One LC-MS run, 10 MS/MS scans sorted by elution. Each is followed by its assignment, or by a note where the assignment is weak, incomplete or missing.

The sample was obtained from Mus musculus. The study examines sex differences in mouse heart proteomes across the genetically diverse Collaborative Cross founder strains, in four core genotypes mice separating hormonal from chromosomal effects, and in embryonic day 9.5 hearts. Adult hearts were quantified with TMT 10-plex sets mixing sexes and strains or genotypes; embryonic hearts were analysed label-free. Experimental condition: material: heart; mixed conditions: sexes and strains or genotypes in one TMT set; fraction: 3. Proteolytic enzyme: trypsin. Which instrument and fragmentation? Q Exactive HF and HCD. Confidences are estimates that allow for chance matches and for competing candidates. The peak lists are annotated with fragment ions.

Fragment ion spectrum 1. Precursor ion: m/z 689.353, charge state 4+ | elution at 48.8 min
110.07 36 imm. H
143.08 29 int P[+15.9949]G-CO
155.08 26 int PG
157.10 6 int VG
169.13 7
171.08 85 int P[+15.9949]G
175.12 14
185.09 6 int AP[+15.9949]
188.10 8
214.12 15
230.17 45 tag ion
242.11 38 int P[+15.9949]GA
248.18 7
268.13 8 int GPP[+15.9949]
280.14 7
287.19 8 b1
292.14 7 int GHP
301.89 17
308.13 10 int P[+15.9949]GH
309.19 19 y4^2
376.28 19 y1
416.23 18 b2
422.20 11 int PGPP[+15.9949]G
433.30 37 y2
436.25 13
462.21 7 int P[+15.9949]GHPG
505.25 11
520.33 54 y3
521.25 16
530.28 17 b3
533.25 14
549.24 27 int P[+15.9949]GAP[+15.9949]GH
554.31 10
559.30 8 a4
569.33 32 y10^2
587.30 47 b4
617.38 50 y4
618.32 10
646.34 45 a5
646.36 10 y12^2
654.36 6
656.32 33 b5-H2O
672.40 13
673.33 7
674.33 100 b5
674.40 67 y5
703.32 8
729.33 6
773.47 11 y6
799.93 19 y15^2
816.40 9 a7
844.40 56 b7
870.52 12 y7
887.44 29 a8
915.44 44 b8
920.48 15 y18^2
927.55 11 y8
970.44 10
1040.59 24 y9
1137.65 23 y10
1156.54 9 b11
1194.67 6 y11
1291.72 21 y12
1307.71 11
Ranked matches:
1. [+229.1629]-GENGSP[+15.9949]GAP[+15.9949]GAP[+15.9949]GHPGPP[+15.9949]GPVGPSGK[+229.1629] (uncertain, 45%)
2. [+229.1629]-GENGSP[+15.9949]GAP[+15.9949]GAPGHP[+15.9949]GPP[+15.9949]GPVGPSGK[+229.1629] (outside chance, 30%)
3. none of these (outside chance, 25%)
Too few site-determining ions to place the modification firmly.

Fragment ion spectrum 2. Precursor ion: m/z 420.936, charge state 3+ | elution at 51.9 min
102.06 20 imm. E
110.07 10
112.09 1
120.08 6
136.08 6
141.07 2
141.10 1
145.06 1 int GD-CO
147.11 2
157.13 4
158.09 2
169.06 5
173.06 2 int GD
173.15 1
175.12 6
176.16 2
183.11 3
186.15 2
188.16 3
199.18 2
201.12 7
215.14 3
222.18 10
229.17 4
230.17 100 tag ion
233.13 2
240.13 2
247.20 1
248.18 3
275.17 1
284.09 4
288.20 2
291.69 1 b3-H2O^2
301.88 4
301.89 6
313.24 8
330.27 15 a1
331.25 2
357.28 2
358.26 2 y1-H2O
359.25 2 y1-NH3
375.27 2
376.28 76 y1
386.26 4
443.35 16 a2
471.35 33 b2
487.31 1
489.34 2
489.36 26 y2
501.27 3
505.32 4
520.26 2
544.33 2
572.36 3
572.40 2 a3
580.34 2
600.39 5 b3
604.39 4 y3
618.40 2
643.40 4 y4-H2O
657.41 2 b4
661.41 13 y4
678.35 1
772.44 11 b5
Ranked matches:
1. K[+229.1629]LEGDLK[+229.1629] (outside chance, 35%)
2. K[+229.1629]LEGDIK[+229.1629] (outside chance, 35%)
3. [+229.1629]-KLEGDLK[+229.1629] (outside chance, 10%)
4. none of these (outside chance, 20%)

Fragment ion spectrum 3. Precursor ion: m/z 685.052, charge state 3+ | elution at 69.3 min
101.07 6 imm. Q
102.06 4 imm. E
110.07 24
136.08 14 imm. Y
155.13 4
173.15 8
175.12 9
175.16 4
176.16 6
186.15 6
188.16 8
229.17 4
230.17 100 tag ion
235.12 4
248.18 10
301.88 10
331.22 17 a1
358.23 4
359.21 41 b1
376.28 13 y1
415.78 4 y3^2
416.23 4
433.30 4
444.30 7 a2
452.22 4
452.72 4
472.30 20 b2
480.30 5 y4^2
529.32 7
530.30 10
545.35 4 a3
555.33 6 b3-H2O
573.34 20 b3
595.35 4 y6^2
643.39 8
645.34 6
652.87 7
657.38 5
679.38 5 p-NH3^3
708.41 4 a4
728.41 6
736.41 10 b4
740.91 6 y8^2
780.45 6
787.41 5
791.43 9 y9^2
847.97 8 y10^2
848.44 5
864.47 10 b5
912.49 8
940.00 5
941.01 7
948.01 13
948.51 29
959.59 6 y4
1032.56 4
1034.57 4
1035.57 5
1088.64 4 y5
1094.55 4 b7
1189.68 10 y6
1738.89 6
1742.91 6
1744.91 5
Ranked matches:
1. [+229.1629]-ELTYQTEED[-18.0106]K[+229.1629]K[+229.1629] (probable, 90%)
Modifications: a TMT 6/10/11-plex tag on the N-terminus, dehydration on D9, a TMT 6/10/11-plex tag on K10 and a TMT 6/10/11-plex tag on K11; Molecular formula: C83[13C]12H152N17[15N]3O29; Cleavages seen: 9 of 10; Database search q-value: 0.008; Protein match: Myosin-6 (Myh6, Q02566); Protein's organism: Mus musculus

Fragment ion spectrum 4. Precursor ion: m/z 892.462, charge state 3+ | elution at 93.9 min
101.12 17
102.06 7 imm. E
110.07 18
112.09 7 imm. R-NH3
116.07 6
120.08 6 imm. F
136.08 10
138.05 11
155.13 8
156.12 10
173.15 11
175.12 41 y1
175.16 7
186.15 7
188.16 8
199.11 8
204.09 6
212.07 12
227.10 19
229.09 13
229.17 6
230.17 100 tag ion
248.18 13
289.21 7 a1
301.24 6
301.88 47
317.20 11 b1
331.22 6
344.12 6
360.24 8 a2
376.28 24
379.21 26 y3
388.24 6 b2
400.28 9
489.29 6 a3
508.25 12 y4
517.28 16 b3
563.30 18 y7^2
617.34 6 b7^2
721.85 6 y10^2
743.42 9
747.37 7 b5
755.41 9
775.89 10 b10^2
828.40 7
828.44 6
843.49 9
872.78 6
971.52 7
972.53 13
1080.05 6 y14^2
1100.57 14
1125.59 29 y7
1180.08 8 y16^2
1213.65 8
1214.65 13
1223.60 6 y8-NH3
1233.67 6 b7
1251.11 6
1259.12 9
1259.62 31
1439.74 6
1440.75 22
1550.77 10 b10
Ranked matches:
1. [+229.1629]-SAETEK[+229.1629]EMAN[+0.9840]MK[+229.1629]EEFGR (secure, 99%)
Modifications: a TMT 6/10/11-plex tag on the N-terminus, a TMT 6/10/11-plex tag on K6, deamidation on N10 and a TMT 6/10/11-plex tag on K12; Molecular formula: C105[13C]12H190N25[15N]3O38S2; Cleavages seen: 9 of 16; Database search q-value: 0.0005; Protein match: Myosin-6 (Myh6, Q02566); Protein's organism: Mus musculus

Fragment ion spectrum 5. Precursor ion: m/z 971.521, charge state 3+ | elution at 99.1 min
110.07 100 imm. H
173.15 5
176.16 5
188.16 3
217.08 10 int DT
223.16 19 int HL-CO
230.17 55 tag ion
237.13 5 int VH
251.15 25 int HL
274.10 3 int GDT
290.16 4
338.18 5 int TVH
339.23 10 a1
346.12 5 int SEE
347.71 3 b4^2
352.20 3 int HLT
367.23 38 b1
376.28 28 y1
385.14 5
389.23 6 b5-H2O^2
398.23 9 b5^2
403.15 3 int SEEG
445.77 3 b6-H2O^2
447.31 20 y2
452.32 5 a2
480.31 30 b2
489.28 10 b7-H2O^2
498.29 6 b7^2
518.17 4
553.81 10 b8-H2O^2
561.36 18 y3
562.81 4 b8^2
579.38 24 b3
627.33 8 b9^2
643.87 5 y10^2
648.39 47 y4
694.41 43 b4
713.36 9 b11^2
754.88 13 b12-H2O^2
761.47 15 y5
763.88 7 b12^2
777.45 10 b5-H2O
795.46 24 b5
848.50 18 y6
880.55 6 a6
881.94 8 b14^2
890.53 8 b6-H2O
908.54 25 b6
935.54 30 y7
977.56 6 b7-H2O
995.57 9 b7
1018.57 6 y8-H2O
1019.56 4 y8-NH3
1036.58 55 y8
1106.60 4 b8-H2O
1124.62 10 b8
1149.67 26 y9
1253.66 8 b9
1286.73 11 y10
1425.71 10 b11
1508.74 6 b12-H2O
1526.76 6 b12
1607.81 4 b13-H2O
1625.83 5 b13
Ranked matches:
1. [+229.1629]-HLVDTISEEGDTVHLTSSISNAK[+229.1629] with an M+1 precursor (secure, 99%)
Modifications: a TMT 6/10/11-plex tag on the N-terminus and a TMT 6/10/11-plex tag on K23; Molecular formula: C119[13C]8H209N31[15N]2O44; Cleavages seen: 21 of 22; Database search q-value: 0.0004; Protein match: Titin (Ttn, A2ASS6); Protein's organism: Mus musculus

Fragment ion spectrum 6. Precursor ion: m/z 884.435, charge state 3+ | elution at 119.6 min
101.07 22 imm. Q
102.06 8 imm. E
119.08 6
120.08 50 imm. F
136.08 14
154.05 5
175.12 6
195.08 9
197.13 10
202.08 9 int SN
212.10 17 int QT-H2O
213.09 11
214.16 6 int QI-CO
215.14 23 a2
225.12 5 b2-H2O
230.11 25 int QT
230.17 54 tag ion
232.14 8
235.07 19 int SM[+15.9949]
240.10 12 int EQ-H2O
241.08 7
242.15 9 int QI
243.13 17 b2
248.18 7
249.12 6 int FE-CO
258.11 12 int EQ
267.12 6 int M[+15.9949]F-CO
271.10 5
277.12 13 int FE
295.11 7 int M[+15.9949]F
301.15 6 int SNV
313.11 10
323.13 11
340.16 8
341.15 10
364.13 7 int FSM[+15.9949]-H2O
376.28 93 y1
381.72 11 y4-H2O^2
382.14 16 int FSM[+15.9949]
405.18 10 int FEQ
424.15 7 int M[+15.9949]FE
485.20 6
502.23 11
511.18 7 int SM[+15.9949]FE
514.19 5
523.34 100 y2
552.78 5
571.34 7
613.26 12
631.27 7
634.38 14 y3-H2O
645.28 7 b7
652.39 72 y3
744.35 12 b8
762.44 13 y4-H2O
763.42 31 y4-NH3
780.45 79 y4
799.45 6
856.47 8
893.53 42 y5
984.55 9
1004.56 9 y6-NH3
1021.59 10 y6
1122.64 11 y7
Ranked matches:
1. IEGGSSNVFSM[+15.9949]FEQTQIQEFK[+229.1629] (secure, 99%)
Modifications: oxidation on M11 and a TMT 6/10/11-plex tag on K21; Molecular formula: C114[13C]4H180N27[15N]O39S; Cleavages seen: 10 of 20; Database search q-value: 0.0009

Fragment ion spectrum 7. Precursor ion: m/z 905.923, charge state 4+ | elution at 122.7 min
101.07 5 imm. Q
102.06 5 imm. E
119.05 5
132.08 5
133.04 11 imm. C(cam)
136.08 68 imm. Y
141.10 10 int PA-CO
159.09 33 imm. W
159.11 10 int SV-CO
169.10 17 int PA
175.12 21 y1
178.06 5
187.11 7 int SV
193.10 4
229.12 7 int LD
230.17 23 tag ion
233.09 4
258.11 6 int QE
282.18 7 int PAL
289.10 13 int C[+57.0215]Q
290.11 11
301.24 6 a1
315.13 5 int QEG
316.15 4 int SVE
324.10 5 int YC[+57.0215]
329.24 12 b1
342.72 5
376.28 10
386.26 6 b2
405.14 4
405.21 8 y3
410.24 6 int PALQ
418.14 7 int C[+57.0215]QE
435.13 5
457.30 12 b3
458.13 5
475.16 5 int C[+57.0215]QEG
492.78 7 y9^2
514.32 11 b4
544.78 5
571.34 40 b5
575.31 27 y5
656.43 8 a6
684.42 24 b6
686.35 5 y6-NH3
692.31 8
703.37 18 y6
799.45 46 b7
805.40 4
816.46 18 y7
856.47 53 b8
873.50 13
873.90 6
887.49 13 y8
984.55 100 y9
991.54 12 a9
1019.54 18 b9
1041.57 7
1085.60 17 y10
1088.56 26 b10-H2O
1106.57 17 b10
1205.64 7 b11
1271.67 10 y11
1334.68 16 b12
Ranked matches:
1. [+229.1629]-VGAGGLDGYSVEYC[+57.0215]QEGC[+57.0215]SEWTPALQGLTER with an M+2 precursor (favoured, 75%)
2. [+229.1629]-VGAGGLDGYSVEYC[+57.0215]Q[+0.9840]EGC[+57.0215]SEWTPALQGLTER with an M+1 precursor (outside chance, 25%)
Deamidation and a 13C precursor both add about 1 Da.
Protein match: Myosin-binding protein C, cardiac-type (Mybpc3, O70468); Protein's organism: Mus musculus

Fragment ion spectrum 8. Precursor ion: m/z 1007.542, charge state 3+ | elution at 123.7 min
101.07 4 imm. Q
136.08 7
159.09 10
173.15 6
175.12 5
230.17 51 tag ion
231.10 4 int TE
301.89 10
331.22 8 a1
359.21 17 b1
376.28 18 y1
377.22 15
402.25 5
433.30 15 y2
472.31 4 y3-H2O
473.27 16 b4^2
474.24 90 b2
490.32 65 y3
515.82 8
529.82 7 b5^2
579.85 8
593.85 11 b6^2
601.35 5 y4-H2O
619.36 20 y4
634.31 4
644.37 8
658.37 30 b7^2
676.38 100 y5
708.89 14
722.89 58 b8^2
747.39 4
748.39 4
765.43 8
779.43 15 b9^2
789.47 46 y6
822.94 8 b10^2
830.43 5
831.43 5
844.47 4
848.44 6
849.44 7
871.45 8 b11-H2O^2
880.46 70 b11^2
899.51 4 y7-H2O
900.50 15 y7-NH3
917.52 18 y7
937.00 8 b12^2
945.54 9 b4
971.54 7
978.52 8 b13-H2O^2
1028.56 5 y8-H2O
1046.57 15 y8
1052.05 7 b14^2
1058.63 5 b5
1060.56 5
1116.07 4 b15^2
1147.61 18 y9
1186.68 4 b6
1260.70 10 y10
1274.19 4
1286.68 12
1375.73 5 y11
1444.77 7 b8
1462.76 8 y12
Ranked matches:
1. [+229.1629]-EN[+0.9840]K[+229.1629]NLQEEISDLTEQLGEGGK[+229.1629] with an M+1 precursor (probable, 85%)
2. none of these (outside chance, 15%)
Modifications: a TMT 6/10/11-plex tag on the N-terminus, deamidation on N2, a TMT 6/10/11-plex tag on K3 and a TMT 6/10/11-plex tag on K21; Molecular formula: C120[13C]12H218N29[15N]3O47; Cleavages seen: 19 of 20; Protein match: Myosin-6 (Myh6, Q02566); Protein's organism: Mus musculus

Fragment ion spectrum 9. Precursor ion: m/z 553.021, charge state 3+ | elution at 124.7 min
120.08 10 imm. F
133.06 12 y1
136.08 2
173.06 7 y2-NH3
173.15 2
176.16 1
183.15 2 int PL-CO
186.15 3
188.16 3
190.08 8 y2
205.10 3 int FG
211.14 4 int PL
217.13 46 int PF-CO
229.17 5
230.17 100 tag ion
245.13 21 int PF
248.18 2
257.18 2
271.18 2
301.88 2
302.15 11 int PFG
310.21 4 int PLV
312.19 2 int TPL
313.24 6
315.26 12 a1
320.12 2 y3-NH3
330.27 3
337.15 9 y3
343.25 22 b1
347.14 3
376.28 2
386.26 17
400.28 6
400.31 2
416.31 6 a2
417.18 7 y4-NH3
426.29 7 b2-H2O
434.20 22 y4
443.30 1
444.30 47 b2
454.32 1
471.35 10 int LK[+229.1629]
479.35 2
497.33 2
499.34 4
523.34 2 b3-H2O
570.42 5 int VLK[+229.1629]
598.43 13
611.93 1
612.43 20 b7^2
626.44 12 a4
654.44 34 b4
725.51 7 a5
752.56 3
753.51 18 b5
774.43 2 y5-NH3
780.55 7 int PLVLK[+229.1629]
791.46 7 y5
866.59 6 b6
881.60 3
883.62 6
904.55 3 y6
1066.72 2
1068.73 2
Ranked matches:
1. [+229.1629]-LTPLVLK[+229.1629]PFGN (secure, 99%)
Modifications: a TMT 6/10/11-plex tag on the N-terminus and a TMT 6/10/11-plex tag on K7; Molecular formula: C74[13C]8H135N15[15N]2O18; Cleavages seen: 9 of 10; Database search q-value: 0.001; Protein match: Delta(14)-sterol reductase LBR (Lbr, Q3U9G9); Protein's organism: Mus musculus; Specificity: one end was not made by the enzyme

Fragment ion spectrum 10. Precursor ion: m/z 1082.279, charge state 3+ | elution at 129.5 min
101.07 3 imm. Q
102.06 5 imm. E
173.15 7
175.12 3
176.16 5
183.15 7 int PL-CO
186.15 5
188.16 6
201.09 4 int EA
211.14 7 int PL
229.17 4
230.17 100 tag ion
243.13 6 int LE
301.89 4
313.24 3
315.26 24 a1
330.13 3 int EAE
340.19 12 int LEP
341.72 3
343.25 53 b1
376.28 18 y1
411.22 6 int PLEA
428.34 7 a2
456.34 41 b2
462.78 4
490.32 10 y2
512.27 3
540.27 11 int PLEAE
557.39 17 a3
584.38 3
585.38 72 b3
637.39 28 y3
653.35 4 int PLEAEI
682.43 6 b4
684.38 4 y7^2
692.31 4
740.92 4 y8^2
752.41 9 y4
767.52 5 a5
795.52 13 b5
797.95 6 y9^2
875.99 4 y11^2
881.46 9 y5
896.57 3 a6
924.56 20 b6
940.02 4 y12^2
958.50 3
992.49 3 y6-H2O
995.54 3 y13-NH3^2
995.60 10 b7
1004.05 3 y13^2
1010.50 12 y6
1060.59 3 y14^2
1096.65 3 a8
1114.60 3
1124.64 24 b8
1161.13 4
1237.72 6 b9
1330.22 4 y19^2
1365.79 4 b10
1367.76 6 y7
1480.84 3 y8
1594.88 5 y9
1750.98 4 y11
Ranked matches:
1. [+229.1629]-LLEPLEAEIQQGVNLK[+229.1629]EEDFNK[+229.1629] with an M+1 precursor (secure, 99%)
Modifications: a TMT 6/10/11-plex tag on the N-terminus, a TMT 6/10/11-plex tag on K16 and a TMT 6/10/11-plex tag on K22; Molecular formula: C137[13C]12H242N31[15N]3O45; Cleavages seen: 20 of 21; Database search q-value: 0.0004; Protein match: Dystrophin (Dmd, P11531); Protein's organism: Mus musculus